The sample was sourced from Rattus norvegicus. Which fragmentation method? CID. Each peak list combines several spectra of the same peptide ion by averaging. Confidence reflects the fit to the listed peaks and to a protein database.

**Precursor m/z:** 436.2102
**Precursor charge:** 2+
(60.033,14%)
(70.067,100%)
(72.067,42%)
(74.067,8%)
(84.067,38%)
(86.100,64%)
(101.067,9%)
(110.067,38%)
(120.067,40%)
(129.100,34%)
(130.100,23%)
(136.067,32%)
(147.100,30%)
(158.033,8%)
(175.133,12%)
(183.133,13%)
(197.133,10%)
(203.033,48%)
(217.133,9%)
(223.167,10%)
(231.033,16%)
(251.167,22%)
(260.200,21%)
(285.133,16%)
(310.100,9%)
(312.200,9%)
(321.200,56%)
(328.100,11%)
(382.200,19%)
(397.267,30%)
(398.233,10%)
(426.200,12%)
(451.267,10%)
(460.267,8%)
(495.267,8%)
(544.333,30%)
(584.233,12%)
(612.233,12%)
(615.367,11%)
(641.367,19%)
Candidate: C[Pyro-carbamidomethyl]SPFHLK
Certainty: 99%
Next best: none close
PTMs: cyclised carbamidomethylation on C1 | Monoisotopic mass: 870.4058 Da | Cleavages seen: 4 of 6
Annotation: P immonium = 70.07; L/I immonium = 86.10; y5^2 = 321.20; y3 = 397.27; y4 = 544.33; y2 = 260.20; b5 = 612.23; a5 = 584.23; b3 = 328.10